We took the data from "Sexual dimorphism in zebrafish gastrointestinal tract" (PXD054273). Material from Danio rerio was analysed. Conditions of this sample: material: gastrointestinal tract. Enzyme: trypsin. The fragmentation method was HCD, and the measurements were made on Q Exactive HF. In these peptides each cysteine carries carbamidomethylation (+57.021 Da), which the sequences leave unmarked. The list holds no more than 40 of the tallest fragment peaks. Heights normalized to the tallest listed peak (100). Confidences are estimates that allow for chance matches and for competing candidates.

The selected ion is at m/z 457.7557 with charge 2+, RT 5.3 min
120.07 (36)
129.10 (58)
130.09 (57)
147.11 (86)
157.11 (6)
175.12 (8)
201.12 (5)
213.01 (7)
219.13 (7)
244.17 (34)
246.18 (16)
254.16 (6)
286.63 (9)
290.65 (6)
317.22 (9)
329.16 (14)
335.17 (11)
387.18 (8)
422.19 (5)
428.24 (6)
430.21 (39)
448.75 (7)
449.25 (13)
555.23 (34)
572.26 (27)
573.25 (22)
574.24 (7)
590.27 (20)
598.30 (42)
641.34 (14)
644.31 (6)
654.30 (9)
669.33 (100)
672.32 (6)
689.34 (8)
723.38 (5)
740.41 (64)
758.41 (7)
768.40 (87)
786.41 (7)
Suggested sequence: RPQSEAVK
Match confidence: firm
Elemental formula: C38H67N13O13
Theoretical neutral mass: 913.4981 Da
Precursor error: -1.4 ppm
From protein: Collagen alpha-1(XII) chain (col12a1a, A0AB32TBL0)
Residues: 120-127
Peak assignments: 147.11 = y1; 246.18 = y2; 317.22 = y3; 758.41 = y7; 254.16 = b2; 598.30 = b5; 669.33 = b6; 335.17 = b6++; 768.40 = b7; 129.10 = y1-H2O; 130.09 = y1-NH3; 290.65 = b5-H2O++; 641.34 = a6; 740.41 = a7; 448.75 = precursor-H2O++; 449.25 = precursor-NH3++